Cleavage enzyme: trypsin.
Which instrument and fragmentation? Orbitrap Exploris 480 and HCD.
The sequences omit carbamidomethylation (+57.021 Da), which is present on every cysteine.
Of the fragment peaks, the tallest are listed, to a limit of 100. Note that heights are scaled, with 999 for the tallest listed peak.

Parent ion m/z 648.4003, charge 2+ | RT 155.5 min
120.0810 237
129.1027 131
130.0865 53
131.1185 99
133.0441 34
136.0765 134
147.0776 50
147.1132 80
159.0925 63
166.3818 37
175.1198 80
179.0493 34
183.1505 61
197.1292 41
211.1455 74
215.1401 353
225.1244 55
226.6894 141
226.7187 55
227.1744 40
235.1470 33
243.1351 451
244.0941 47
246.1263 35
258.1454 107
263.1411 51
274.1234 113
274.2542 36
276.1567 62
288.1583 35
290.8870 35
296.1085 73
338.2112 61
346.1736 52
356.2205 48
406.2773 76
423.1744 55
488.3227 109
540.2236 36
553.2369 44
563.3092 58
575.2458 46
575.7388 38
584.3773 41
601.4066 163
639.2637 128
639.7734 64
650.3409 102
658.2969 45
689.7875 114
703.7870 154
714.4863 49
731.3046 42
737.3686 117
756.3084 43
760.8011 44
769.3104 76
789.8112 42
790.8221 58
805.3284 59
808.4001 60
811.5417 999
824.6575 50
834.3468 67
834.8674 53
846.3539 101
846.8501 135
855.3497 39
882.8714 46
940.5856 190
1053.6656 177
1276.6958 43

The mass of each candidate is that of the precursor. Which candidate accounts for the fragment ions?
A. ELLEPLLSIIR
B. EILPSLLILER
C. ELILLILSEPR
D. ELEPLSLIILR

Choice A (ELLEPLLSIIR).

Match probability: 0.99
Annotation: 175.1198 y1, 183.1505 internal-PL-CO, 211.1455 internal-PL, 215.1401 a2, 225.1244 b2-H2O, 227.1744 internal-LL, 243.1351 b2, 338.2112 b3-H2O, 356.2205 b3, 406.2773 y7^2+, 488.3227 y4, 584.3773 y5-NH3, 601.4066 y5, 714.4863 y6, 811.5417 y7, 940.5856 y8, 1053.6656 y9